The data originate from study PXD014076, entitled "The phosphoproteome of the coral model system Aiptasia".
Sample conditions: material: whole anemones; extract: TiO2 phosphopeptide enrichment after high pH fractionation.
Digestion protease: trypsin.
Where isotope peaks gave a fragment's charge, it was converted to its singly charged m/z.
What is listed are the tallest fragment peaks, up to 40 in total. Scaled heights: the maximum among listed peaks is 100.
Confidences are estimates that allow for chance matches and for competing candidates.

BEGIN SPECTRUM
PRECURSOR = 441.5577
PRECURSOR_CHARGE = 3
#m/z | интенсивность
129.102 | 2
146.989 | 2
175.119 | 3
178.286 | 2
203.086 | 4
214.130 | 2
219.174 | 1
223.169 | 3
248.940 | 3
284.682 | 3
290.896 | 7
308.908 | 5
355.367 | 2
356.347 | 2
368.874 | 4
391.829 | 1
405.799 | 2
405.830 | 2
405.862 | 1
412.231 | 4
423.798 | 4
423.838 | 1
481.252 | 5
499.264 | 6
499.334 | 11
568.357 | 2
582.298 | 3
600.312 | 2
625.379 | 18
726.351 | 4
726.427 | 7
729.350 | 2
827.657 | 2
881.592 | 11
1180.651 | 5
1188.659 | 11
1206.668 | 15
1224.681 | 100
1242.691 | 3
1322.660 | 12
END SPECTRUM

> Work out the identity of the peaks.
175.119,y1 +R
499.334,y4 +PVK
214.130,b2 +RG
412.231,b4 +PT
499.264,b5 +S
600.312,b6 +T
568.357,y5-H3PO4
284.682,y5-H3PO4++
625.379,y6-H3PO4
726.427,y7-H3PO4
481.252,b5-H2O
582.298,b6-H2O
726.351,b8-H3PO4
1322.660,parent

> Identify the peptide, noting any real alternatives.
1. RGPTSTGS[+79.9663]PVKR	0.99

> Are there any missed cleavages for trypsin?
2 (after R1 and K11).

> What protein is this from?
Regulating synaptic membrane exocytosis protein 2-like (A0A913X4N9), residues 974 to 985 (shared; other genes: 9).

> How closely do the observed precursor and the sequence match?
The calculated m/z equals 441.5574; accordingly, the error equals +0.7 ppm.